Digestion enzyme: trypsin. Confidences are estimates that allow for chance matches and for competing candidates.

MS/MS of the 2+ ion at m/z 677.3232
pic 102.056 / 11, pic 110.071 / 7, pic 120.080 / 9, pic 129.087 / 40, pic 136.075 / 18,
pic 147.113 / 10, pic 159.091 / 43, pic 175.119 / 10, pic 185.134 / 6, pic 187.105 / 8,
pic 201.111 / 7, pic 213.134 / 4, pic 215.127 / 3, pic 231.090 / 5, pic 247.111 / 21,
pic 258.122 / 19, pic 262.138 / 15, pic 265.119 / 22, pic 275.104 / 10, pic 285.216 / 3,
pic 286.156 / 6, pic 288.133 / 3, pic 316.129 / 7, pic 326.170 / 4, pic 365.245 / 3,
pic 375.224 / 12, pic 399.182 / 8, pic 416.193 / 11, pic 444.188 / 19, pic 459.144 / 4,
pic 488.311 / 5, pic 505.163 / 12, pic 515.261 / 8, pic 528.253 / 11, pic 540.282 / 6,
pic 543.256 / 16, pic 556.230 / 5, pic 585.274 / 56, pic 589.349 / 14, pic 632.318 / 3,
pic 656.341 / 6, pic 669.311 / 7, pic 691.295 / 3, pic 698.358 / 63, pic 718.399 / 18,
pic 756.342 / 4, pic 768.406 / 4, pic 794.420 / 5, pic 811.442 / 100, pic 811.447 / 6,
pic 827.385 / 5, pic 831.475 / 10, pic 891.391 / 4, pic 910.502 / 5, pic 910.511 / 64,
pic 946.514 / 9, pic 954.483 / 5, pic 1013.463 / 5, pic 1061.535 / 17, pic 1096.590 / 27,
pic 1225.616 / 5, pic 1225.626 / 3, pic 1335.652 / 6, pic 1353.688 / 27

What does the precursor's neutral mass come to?
Multiplying (m/z − 1.00728) by 2 gives a neutral mass of 1352.632 Da.

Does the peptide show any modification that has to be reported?
No reportable modification.

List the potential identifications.
EYDDLETIIDK (very high)

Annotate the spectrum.
265.12 -> a2+; 718.40 -> y6+; 136.08 -> immonium Y; 1061.54 -> y9+; 262.14 -> y2+; 589.35 -> y5+; 505.16 -> b4-H2O+; 375.22 -> y3+; 102.06 -> a1+; 831.48 -> y7+; 147.11 -> y1+; 275.10 -> b2-H2O+; 946.51 -> y8+; 488.31 -> y4+